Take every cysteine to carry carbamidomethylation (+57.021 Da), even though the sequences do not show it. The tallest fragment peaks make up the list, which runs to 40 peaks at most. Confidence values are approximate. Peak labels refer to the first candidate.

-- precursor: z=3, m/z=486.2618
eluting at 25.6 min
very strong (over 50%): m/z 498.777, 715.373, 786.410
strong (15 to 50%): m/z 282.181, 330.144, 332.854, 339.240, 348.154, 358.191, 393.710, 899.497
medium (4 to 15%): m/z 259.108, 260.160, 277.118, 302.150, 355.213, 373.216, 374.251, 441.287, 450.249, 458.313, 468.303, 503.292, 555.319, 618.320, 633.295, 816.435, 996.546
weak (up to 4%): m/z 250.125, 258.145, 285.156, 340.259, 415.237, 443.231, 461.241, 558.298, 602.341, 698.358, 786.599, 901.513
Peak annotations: y3 +AKR (374.25), y4 +E (503.29), y5 +D (618.32), y6 +P (715.37), y6²⁺ (358.19), y7 +A (786.41), y7²⁺ (393.71), y8 +L (899.50), y8²⁺ (450.25), y9 +P (996.55), y9²⁺ (498.78), y10²⁺ +L (555.32), b2 +EF (277.12), b3 +A (348.15), b4 +L (461.24), b5 +P (558.30), b2-H2O (259.11), b3-H2O (330.14), b4-H2O (443.23), internal ALP (282.18)
Sequence: EFALPLAPDEAKR (prob. 90%)
Modified residues: none; Theoretical neutral mass: 1455.7722 Da; Error: -5.9 ppm; Bonds covered: 9 of 12; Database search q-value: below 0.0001; Precursor neutral mass: 1455.764 Da

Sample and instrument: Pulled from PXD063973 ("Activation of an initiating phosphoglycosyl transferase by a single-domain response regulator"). The sample under study is from Myxococcus xanthus DK 1622. Sample conditions: strain: DK1622 background; material: cells. Protease for the digest: trypsin. The mass spectrometer used was Orbitrap Exploris 480, with HCD as the fragmentation method.